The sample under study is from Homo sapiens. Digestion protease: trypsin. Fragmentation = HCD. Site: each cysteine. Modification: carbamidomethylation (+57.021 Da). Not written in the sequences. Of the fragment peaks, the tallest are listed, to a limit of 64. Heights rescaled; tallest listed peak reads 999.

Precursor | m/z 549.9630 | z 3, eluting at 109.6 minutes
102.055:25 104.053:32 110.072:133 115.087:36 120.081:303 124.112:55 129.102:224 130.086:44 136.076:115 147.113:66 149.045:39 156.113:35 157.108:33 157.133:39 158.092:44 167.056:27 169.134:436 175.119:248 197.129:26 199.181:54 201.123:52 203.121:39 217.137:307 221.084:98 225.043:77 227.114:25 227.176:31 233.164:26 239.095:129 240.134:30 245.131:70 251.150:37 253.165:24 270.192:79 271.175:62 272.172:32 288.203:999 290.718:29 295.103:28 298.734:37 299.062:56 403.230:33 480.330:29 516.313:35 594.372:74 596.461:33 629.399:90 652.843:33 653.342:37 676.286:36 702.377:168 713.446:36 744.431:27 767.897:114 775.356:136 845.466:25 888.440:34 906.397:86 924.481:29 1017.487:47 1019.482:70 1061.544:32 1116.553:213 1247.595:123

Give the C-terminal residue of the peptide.
That is arginine (R).

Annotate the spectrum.
175.119 -> y1 +R, 288.203 -> y2 +I, 403.230 -> y3 +D, 516.313 -> y4 +L, 629.399 -> y5 +L, 744.431 -> y6 +D, 845.466 -> y7 +T, 1061.544 -> y9 +SE, 652.843 -> y11^2 +SR, 702.377 -> y12^2 +V, 767.897 -> y13^2 +M, 245.131 -> b2 +IM, 1019.482 -> b9, 157.108 -> y1-H2O, 158.092 -> y1-NH3, 270.192 -> y2-H2O, 271.175 -> y2-NH3, 217.137 -> a2, 199.181 -> internal-LL-CO, 227.176 -> internal-LL, 102.055 -> imm. E, 104.053 -> imm. M, 653.342 -> y11^2+i

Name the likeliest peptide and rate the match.
1. IMVSRSETDLLDIR (0.99)